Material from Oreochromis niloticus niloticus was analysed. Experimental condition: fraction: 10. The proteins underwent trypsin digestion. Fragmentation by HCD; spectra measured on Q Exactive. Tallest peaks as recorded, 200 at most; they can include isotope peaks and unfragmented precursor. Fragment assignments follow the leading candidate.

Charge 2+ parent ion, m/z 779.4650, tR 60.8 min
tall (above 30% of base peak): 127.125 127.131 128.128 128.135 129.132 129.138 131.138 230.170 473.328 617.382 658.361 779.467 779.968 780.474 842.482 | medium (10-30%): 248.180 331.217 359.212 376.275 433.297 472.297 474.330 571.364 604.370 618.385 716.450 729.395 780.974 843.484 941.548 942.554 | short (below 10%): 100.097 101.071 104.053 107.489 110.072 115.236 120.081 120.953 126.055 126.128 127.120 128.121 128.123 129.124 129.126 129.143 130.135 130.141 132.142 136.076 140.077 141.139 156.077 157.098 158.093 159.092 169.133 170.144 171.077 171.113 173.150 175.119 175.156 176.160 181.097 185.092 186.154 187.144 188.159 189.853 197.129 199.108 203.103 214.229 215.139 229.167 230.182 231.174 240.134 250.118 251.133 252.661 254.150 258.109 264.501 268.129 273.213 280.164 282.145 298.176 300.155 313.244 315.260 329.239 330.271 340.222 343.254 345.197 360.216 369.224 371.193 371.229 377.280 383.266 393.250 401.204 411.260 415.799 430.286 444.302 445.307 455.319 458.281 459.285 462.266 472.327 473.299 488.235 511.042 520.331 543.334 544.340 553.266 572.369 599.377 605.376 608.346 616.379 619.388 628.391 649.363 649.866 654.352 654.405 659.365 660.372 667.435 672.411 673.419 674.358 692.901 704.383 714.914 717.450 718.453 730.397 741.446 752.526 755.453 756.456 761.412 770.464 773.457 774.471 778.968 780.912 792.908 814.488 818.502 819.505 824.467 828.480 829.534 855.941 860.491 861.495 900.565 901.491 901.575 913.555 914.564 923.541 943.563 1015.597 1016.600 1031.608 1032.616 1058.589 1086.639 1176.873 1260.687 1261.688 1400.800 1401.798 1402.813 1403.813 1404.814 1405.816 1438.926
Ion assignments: 376.28 y1, 433.30 y2, 520.33 y3, 617.38 y4, 716.45 y5, 829.53 y6, 900.57 y7, 1015.60 y8, 1086.64 y9, 359.21 b1, 472.30 b2, 543.33 b3, 658.36 b4, 729.40 b5, 842.48 b6, 941.55 b7, 599.38 y4-18, 824.47 b6-18, 923.54 b7-18, 331.22 a1, 444.30 a2, 814.49 a6, 913.56 a7, 770.46 parent-18^2+, 779.47 parent^2+, 157.10 int PS-28, 169.13 int VP-28, 185.09 int PS, 197.13 int VP, 258.11 int ADA, 300.16 int LAD, 371.19 int LADA, 230.17 intact tag, 126.13 reporter ion, 127.12 reporter ion, 127.13 reporter ion, 127.13 reporter ion, 128.12 reporter ion, 128.12 reporter ion, 128.13 reporter ion, 128.14 reporter ion, 129.12 reporter ion, 129.13 reporter ion, 129.13 reporter ion, 129.14 reporter ion, 129.14 reporter ion, 130.14 reporter ion, 130.14 reporter ion, 131.14 reporter ion, 132.14 reporter ion M+1, 231.17 intact tag M+1, 360.22 b1 M+1, 377.28 y1 M+1, 445.31 a2 M+1, 473.30 b2 M+1, 544.34 b3 M+1, 618.39 y4 M+1, 619.39 y4 M+2, 659.37 b4 M+1, 660.37 b4 M+2, 717.45 y5 M+1, 718.45 y5 M+2, 730.40 b5 M+1, 779.97 parent^2+ M+1, 780.47 parent^2+ M+2, 780.97 parent^2+ M+3, 843.48 b6 M+1, 901.58 y7 M+1, 914.56 a7 M+1, 942.55 b7 M+1, 943.56 b7 M+2, 1016.60 y8 M+1
Proposed peptide: [TMT6plex]-ELADALVPSGK[TMT6plex]
Probability correct: 99%
Modified residues: a TMT 6/10/11-plex tag on the N-terminus and a TMT 6/10/11-plex tag on K11
Theoretical neutral mass: 1556.9180 Da
Precursor error: -1.6 ppm
Protein: Acid ceramidase (ASAH1, I3JV80)
Position in protein: 58-68
Measured neutral mass: 1556.915 Da